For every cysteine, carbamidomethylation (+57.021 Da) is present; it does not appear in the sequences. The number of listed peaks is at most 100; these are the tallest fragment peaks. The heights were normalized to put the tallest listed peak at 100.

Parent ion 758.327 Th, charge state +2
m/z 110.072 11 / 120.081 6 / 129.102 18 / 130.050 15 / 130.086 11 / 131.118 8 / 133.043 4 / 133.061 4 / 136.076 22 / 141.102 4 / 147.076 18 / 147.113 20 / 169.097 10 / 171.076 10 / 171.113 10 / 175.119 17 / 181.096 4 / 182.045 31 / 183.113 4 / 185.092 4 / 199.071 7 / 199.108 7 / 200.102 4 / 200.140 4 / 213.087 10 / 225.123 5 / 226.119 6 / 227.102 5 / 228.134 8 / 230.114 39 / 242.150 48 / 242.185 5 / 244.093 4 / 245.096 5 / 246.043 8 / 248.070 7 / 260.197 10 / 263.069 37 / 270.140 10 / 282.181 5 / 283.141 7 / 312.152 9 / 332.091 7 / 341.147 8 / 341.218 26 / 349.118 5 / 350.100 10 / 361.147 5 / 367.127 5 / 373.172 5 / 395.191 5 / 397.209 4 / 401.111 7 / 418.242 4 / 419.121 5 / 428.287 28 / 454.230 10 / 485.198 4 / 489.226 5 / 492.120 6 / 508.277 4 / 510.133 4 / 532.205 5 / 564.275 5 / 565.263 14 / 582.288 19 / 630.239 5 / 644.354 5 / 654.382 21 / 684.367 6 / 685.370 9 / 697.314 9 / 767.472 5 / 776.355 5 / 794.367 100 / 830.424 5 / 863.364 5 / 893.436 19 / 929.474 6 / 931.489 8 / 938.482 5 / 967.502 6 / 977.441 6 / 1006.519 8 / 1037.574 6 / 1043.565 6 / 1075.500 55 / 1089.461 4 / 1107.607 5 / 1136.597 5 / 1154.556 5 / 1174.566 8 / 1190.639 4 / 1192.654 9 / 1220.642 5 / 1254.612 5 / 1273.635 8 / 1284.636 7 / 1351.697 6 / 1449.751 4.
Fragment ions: {"129.10": "y1-H2O", "130.09": "y1-NH3", "133.04": "imm. C(cam)", "136.08": "imm. Y", "147.11": "y1", "199.07": "b2-CH4SO", "263.07": "b2", "312.15": "internal VPD", "332.09": "b3-H2O", "341.15": "internal PDQ", "350.10": "b3", "397.21": "y3", "454.23": "y4", "485.20": "internal PDQGS", "492.12": "b4-H2O", "510.13": "b4", "564.28": "y5-H2O", "565.26": "y5-NH3", "582.29": "y5", "697.31": "y6", "776.36": "y7-H2O", "794.37": "y7", "893.44": "y8", "1006.52": "y9"}
Interpretation: DM(+15.99)SCLVPDQGSYK (99%)
Modified residues: oxidation on M2 | Elemental formula: C62H98N16O24S2 | Calculated monoisotopic mass: 1514.6381 Da | Explained intensity: 34% | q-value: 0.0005 | Observed mass: 1514.639 Da | Residues the ladder does not order: D1-M2, S11-Y12

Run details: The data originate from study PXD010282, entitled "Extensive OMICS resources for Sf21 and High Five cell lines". Species listed for the study: Spodoptera frugiperda and Trichoplusia ni. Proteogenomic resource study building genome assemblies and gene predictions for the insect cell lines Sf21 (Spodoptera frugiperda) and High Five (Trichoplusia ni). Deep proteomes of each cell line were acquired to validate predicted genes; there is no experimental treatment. enzyme=trypsin. Fragment m/z values are singly charged equivalents where a charge could be assigned, and as recorded otherwise.